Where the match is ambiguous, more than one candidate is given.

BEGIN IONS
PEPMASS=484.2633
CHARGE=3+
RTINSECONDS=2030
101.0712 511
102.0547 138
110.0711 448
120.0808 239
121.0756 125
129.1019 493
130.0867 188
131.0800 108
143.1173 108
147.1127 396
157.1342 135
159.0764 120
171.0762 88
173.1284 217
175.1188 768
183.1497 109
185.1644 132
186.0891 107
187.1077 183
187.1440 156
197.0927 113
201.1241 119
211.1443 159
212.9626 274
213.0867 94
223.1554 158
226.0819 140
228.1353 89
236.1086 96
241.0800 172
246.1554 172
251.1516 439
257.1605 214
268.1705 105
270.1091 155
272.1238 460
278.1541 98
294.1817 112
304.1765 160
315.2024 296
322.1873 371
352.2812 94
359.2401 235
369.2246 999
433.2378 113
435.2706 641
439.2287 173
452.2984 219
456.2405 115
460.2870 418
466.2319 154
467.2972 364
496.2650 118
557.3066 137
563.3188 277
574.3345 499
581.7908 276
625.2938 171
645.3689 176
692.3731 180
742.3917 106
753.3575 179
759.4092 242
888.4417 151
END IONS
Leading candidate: HLAIQENANTLAR (0.99)
PTMs: none | Elemental formula: C61H103N21O20 | Monoisotopic mass: 1449.7688 Da | Precursor error: -0.5 ppm | Intensity explained: 40% | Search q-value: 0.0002 | From protein: Fructose-bisphosphate aldolase B (ALDOB, Q3T0S5) | Residues: 161-173 | Organism: Bos taurus | Peptide ends: one end was not made by the enzyme
Fragment assignments: 175.1188 [y1] | 435.2706 [b4] | 101.0712 [imm(Q)] | 574.3345 [y5] | 110.0711 [imm(H)] | 251.1516 [b2] | 460.2870 [y4] | 322.1873 [b3] | 759.4092 [y7] | 359.2401 [y3] | 692.3731 [b6] | 645.3689 [y6] | 439.2287 [b8^2] | 246.1554 [y2] | 304.1765 [b3-18] | 223.1554 [a2] | 102.0547 [imm(E)] | 557.3066 [y5-17]

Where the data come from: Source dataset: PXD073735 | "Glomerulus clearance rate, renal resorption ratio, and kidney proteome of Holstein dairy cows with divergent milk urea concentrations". The sample originates from Bos taurus. Sample conditions: strain: German Holstein; material: kidney cortex and medulla; medium: total mixed ration, 15% crude protein. The enzyme used for digestion was trypsin. The mass spectrometer was Q Exactive HF.